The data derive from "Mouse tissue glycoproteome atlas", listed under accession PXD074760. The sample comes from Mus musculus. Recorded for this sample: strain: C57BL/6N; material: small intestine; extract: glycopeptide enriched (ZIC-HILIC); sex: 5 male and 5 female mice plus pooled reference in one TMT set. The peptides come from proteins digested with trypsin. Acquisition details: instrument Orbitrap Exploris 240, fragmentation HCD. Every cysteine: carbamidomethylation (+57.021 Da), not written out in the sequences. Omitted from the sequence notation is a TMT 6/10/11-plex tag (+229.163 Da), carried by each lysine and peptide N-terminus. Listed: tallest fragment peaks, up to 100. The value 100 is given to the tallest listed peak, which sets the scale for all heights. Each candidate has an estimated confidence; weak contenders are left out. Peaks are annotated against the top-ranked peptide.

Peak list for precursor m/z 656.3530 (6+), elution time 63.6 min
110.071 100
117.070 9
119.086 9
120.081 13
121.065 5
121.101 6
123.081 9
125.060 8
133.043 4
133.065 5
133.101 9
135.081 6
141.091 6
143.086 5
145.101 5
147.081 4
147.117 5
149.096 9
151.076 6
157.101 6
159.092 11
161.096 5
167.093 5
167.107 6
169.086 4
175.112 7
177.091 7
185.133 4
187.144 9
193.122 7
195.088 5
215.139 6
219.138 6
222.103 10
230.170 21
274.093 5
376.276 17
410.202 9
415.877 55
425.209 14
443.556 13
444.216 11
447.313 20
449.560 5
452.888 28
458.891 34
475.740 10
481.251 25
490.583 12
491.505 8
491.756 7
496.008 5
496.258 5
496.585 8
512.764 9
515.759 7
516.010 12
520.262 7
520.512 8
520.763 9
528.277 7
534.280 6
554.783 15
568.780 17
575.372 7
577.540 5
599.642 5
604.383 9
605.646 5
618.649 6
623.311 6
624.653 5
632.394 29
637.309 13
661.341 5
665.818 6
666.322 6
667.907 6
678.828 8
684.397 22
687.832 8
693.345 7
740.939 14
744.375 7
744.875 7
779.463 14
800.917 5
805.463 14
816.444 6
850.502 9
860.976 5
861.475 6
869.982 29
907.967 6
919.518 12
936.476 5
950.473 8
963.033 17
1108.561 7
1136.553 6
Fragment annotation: 376.276 -> y1 +K | 447.313 -> y2 +A | 575.372 -> y3 +Q | 632.394 -> y4 +G | 779.463 -> y5 +F | 850.502 -> y6 +A | 604.383 -> y7(2+) +K | 684.397 -> y8(2+) +C | 740.939 -> y9(2+) +L | 805.463 -> y10(2+) +E | 869.982 -> y11(2+) +E | 919.518 -> y12(2+) +V | 963.033 -> y13(2+) +S | 950.473 -> b6 | 475.740 -> b6(2+) | 1136.553 -> b7 +W | 568.780 -> b7(2+) | 637.309 -> b8(2+) +H | 425.209 -> b8(3+) | 687.832 -> b9(2+) +T | 458.891 -> b9(3+) | 744.375 -> b10(2+) +I | 496.585 -> b10(3+) | 800.917 -> b11(2+) +I | 534.280 -> b11(3+) | 907.967 -> b13(2+) +VD | 605.646 -> b13(3+) | 936.476 -> b14(2+) +G | 624.653 -> b14(3+) | 860.976 -> y11-H2O(2+) | 861.475 -> y11-NH3(2+) | 678.828 -> b9-H2O(2+) | 1108.561 -> a7 | 167.093 -> internal GH-CO | 187.144 -> internal TI-CO | 195.088 -> internal GH | 215.139 -> internal TI | 110.071 -> immonium H | 120.081 -> immonium F | 133.043 -> immonium C(cam) | 159.092 -> immonium W | 230.170 -> cleaved tag | 744.875 -> b10(2+)+i
Shortlist: {"RCEAFGWHTIIVDGHSVEELCKAFGQAK": 0.99}
Elemental formula: C167[13C]12H277N44[15N]3O48S2
Intensity explained: 54%
Cleavages seen: 21 of 27
Order taken from the database: R1-G6, V12-D13